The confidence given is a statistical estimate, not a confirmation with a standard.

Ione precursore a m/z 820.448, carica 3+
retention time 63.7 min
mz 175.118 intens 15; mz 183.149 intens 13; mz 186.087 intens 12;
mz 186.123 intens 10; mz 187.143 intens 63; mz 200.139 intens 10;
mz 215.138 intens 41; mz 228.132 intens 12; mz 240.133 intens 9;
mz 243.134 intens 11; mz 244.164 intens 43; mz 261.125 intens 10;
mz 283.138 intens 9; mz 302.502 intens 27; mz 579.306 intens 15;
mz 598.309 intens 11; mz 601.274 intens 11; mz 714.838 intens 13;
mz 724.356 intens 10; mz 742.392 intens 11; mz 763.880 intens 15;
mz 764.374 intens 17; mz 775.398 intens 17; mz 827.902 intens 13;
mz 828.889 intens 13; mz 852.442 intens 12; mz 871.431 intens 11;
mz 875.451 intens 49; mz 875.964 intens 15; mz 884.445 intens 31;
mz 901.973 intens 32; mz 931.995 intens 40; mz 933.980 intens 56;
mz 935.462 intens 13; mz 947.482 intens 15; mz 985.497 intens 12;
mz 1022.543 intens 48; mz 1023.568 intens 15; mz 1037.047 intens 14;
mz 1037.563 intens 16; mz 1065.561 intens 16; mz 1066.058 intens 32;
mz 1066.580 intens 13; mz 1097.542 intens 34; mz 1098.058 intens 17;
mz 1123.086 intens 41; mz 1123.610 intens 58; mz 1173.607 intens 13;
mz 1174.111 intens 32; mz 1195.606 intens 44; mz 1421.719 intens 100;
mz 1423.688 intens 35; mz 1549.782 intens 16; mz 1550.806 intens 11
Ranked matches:
1. ITDGPILTVKPEPNIEQC(cam)PLPK	high
Share of listed intensity explained: 51% | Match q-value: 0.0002 | Precursor neutral mass: 2458.322 Da
Ions assigned: 244.164 -> y2, 742.392 -> y6, 871.431 -> y7, 1195.606 -> y10, 598.309 -> y10^2+, 1421.719 -> y12, 1549.782 -> y13, 775.398 -> y13^2+, 875.451 -> y15^2+, 931.995 -> y16^2+, 1037.047 -> y18^2+, 1065.561 -> y19^2+, 1123.086 -> y20^2+, 1173.607 -> y21^2+, 215.138 -> b2, 579.306 -> b6-H2O, 187.143 -> a2, 200.139 -> int. NI-CO, 228.132 -> int. NI, 243.134 -> int. IE, 1066.058 -> y19^2+ 13C, 1174.111 -> y21^2+ 13C

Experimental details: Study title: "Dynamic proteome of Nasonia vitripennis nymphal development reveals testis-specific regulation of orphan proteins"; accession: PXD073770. The sample was prepared from Nasonia vitripennis. Proteins were cut into peptides with trypsin. Instrument = Q Exactive HF.